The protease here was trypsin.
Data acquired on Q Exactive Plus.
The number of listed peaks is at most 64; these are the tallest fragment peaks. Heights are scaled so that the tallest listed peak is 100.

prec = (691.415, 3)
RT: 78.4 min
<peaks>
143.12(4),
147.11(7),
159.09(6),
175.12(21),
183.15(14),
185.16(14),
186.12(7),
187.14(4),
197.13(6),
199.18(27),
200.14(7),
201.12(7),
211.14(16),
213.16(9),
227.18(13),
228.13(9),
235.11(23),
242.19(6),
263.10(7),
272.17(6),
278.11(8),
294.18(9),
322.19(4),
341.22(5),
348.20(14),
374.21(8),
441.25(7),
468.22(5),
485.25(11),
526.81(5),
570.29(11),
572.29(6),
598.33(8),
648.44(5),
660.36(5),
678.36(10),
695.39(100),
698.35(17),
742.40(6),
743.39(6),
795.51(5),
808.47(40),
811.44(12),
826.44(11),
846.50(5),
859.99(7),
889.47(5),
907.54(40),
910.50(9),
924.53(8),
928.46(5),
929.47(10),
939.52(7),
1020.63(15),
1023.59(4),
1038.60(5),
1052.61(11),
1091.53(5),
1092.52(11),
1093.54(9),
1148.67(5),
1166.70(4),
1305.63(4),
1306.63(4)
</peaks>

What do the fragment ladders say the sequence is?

From precursor m/z 691.415 and charge 3+, the neutral mass comes to 2071.223 Da.

y-ion series, C-terminus onward, starting at 19.018 (water plus a proton):
y1 175.12: +156.10 = R
y2 322.19: +147.07 = F
y3 485.25: +163.06 = Y
y4 598.33: +113.08 = L/I
y5 695.39: +97.06 = P
y6 808.47: +113.08 = L/I
y7 907.54: +99.07 = V
y8 1020.63: +113.09 = L/I
y9 1148.67: +128.04 = Q
Delta mass, final y ion to intact peptide (MH+): 923.56 = an unread stretch

Take a proton (1.007) as the start and read the b series from the N-terminus:
b2 227.18: +226.17 = tentatively L/I + L/I
b(n) 648.44: +421.26 = an unread stretch
b(n) 795.51: +147.07 = F
b(n) 1052.61: +257.10 = a gap that fits A + W, or C(+57.02) + P, or E + Q (order open)

Joining the ladders at b 795.51 and y 1148.67: 129.06 = E

So far the sequence reads [gap 226.17][gap 421.26]FEQLVLPLYFR, with masses in place of the unread parts. I and L are not distinguished.

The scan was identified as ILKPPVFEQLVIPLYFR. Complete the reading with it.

226.17 Da is IL, whose residues add up to 226.168.
421.26 Da is KPPV, whose residues add up to 421.269.
Total: 2071.223 Da calculated, 2071.223 Da from the precursor.

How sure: near certain, 99%
Explained peaks: y1 at 175.12; y2 at 322.19; y3 at 485.25; y4 at 598.33; y5 at 695.39; y5^2 at 348.20; y6 at 808.47; y7 at 907.54; y8 at 1020.63; y9 at 1148.67; b2 at 227.18; b6 at 648.44; b7 at 795.51; b9 at 1052.61; b9^2 at 526.81; y3-NH3 at 468.22; y5-NH3 at 678.36; a2 at 199.18; IP-CO internal at 183.15; LV-CO internal at 185.16; PV internal at 197.13; IP internal at 211.14; LV internal at 213.16; LK internal at 242.19; PPV internal at 294.18; QLV internal at 341.22; PLY internal at 374.21; PPVF internal at 441.25; PPVFE internal at 570.29; PPVFEQ internal at 698.35
Probably mixed in: DFYNLINVYADAVYHPR (3+, m/z 690.67): b2 at 263.10; y2 at 272.17; y4 at 572.29; y6 at 742.40; y8 at 928.46; y9 at 1091.53